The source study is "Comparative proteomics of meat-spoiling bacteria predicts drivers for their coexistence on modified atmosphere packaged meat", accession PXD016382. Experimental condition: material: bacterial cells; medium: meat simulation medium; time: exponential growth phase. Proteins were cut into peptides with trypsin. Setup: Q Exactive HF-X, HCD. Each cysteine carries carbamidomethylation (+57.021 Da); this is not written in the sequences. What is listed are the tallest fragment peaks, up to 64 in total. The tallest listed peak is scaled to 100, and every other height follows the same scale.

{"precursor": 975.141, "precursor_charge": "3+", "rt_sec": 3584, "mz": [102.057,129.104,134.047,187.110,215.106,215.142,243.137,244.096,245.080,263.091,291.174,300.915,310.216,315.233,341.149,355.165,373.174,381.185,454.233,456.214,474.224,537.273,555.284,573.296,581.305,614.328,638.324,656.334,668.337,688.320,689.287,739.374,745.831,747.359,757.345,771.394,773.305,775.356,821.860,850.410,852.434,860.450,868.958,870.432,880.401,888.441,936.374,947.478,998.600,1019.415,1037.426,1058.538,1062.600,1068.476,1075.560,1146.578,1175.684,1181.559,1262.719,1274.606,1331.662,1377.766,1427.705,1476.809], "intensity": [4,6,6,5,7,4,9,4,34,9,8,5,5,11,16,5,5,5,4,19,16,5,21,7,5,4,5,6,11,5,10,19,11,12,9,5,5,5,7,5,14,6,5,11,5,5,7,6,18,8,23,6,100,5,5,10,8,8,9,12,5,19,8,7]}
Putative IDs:
  FGNHMADYTPDQLSTVAQSIKNELED, highly likely, 90%
PTMs: none
Monoisotopic mass: 2922.3342 Da
Matched intensity: 30%
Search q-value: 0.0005
Organism: Carnobacterium maltaromaticum
Precursor neutral mass: 2922.401 Da
Residues the ladder does not order: F1-D7, P10-Q12, S14-V16, A17-Q18, K21-E23
Annotated peaks: 102.057 is imm E; 134.047 is y1; 245.080 is y2-H2O; 263.091 is y2; 341.149 is int PDQ; 454.233 is int PDQL; 614.328 is y11-H2O^2; 689.287 is b12^2; 745.831 is b13^2; 747.359 is y6; 773.305 is b7; 860.450 is y7; 880.401 is b16-H2O^2; 936.374 is b8; 947.478 is y8; 1019.415 is b9-H2O; 1037.426 is b9; 1146.578 is y10; 1274.606 is b23^2
Probable second peptide in the scan: DVTGTVDSIPLIASSIM[Oxidation]SK [z=2] - 215.106 is b2; 373.174 is b4; 381.185 is y3; 474.224 is b5; 573.296 is b6; 581.305 is y5; 668.337 is y6; 688.320 is b7; 739.374 is y7; 775.356 is b8; 888.441 is b9; 1062.600 is y10; 1175.684 is y11; 1262.719 is y12; 1476.809 is y14